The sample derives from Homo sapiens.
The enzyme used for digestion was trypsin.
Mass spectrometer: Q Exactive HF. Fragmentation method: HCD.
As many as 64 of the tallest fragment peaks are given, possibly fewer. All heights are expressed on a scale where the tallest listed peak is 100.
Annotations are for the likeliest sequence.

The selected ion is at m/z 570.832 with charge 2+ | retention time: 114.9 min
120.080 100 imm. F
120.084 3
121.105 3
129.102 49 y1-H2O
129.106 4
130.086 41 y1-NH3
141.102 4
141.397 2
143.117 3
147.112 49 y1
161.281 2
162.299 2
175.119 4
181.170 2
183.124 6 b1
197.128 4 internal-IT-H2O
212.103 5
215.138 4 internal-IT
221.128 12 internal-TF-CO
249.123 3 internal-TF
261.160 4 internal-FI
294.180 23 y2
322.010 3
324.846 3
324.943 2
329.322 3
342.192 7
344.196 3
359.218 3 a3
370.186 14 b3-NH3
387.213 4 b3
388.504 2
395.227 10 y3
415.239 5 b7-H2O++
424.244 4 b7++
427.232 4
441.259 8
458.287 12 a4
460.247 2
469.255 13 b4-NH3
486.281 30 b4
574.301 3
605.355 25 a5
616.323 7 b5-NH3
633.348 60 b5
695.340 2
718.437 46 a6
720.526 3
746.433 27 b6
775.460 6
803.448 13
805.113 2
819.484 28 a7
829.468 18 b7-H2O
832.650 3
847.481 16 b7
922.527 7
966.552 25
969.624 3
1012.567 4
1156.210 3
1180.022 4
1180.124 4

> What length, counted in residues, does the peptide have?
Number of residues: 9.

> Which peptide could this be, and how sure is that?
(+26)-RGFVFITFK
Certainty: 0.85

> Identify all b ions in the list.
b1, b3, b4, b5, b6 and b7.

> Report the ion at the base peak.
m/z 120.080 is due to imm. F, that is, the immonium ion of phenylalanine.

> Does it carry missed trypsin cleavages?
The count is 1, after R1.

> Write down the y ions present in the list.
y1, y2 and y3.